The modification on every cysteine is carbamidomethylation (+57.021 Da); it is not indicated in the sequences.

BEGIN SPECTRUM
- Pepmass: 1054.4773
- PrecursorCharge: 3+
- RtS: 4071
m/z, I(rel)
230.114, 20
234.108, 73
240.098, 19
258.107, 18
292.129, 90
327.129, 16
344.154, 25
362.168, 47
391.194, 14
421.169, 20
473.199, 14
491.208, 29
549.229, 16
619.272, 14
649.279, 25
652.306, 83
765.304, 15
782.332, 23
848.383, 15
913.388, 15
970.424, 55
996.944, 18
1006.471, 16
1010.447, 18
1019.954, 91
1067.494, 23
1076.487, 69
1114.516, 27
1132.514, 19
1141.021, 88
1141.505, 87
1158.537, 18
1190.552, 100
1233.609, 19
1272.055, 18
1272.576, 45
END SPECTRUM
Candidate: IADNHTPK[GG]ELGM[Oxidation]EEEDVIEVYQEQTGG
Estimated probability: 90%
Alternatives: none
Elemental formula: C132H205N35O53S; Mass error: -1.3 ppm; Backbone bonds with an ion: 12 of 26; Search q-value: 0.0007; Species: Mus musculus; Cleavage: one end was not made by the enzyme
Interpreted peaks: 1190.552 [b20 2+], 1019.954 [b17 2+], 292.129 [internal-YQ], 1141.021 [b19 2+], 652.306 [b6], 234.108 [y3], 1076.487 [b18 2+], 970.424 [b16 2+], 362.168 [y4], 491.208 [y5], 344.154 [y4-H2O], 1067.494 [b18-H2O 2+], 782.332 [y7], 230.114 [internal-QT], 421.169 [internal-YQE], 1233.609 [b10], 240.098 [internal-QE-H2O], 1132.514 [b19-NH3 2+], 1010.447 [y9], 258.107 [internal-QE], 549.229 [internal-YQEQ], 848.383 [b14 2+], 765.304 [y7-NH3], 619.272 [y6], 473.199 [y5-H2O]

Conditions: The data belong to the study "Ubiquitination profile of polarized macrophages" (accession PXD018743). The analysed material came from Mus musculus. Sample details: material: macrophages; treatment: interleukin-4; extract: K-ε-GG ubiquitin remnant peptide enrichment. The proteins underwent trypsin digestion. Instrument = Q Exactive; fragmentation = HCD.